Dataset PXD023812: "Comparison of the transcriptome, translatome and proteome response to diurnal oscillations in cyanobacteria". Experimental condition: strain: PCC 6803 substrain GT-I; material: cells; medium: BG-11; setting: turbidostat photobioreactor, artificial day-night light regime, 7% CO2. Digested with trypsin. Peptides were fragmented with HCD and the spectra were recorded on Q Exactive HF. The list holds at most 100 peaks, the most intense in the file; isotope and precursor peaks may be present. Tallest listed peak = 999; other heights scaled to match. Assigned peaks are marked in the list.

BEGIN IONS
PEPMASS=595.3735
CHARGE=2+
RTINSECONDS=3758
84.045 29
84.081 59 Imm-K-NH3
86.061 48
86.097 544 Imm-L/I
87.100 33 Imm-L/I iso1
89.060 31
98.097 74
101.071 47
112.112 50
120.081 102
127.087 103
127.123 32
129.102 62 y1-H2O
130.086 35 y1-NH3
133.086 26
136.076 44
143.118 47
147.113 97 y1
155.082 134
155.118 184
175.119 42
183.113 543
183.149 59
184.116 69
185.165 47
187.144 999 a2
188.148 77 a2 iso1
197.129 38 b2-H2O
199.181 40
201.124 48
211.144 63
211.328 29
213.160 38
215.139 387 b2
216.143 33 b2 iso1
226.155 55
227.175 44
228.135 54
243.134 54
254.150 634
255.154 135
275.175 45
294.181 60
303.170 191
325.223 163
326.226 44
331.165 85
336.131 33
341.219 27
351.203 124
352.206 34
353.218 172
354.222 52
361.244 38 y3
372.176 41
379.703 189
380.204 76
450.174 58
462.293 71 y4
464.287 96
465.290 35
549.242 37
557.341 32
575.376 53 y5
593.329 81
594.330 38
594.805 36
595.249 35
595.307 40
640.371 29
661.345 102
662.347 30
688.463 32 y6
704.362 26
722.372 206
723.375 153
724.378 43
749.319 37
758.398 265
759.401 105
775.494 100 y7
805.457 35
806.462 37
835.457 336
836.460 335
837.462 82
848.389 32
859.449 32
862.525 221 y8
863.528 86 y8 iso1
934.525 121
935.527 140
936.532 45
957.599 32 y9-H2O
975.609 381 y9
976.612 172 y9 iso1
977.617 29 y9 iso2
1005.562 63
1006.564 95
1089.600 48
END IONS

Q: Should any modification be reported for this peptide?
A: No, there is none to report.

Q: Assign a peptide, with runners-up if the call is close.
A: {"TILSSLLTTLK": "99%"}

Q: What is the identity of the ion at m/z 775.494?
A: The peak at m/z 775.494 is y7: the last 7 residues (SLLTTLK), charge 1+.

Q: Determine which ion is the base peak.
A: Peak m/z 187.144 -> a2: the first 2 residues (TI), charge 1+, minus CO.